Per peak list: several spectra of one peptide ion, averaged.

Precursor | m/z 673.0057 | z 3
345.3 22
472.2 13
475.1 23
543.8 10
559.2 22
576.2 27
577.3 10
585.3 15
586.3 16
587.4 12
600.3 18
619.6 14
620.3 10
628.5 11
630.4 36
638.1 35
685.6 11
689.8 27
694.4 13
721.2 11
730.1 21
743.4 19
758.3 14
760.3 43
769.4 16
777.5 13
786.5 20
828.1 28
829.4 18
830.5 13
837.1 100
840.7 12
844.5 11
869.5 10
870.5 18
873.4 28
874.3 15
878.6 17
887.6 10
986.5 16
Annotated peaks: y3 at 345.3, y5 at 559.2, b4 at 586.3, y6 at 630.4, b11 2+ at 638.1, b12 2+ at 694.4, b13 2+ at 730.1, y7 at 743.4, b6 at 758.3, b14-H2O 2+ at 777.5, b14 2+ at 786.5, b15-H2O 2+ at 828.1, b7 at 829.4, b15 2+ at 837.1, y8 at 844.5, b16-H2O 2+ at 878.6, b16 2+ at 887.6
Best match: HYWVTAADNDTLAITTPK
Posterior probability: 0.99
Modified residues: none
Calculated mass: 2015.9953 Da
Intensity explained: 52%
Backbone bonds with an ion: 10 of 17
Protein's organism: Escherichia coli
Order not shown by the fragments: H1-V4, T5-A6, D8-D10, P17-K18

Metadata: Sample source (organism): Escherichia coli. Frag. method: CID. Fragment tolerance: 0.5 m/z.